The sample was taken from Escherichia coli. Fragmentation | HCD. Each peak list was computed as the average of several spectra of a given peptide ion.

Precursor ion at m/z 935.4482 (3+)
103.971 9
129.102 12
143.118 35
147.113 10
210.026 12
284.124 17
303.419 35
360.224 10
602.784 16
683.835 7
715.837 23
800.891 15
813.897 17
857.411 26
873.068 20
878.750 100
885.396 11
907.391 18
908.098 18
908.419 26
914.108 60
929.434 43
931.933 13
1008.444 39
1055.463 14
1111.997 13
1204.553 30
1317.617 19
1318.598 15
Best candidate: GIPADKISARGM[Oxidation]GESNPVTGNTC[Carbamidomethyl]DNVK
Posterior probability: 90%
Lower-ranked matches: none
Mods: oxidation on M12 and carbamidomethylation on C23
Explained intensity: 68%
Backbone bonds with an ion: 9 of 26
Protein match: Outer membrane protein A (ompA, P0A910)
Location: 289-315
Taxon: Escherichia coli
Stretches of unproven order: G1-I2, P3-K6, S8-S15, P17-V18, G20-D24, N25-V26
Ions assigned: y1 at 147.113, y3 at 360.224, y8 at 907.391, y9 at 1008.444, y11 at 1204.553, y11^2 at 602.784, y12 at 1318.598, y20^2 at 1055.463, y21^2 at 1111.997, y25^2 at 1317.617, y25^3 at 878.750, b16^2 at 800.891, y1-18 at 129.102, a2 at 143.118, p-64^3 at 914.108, p-18^3 at 929.434, int(PAD) at 284.124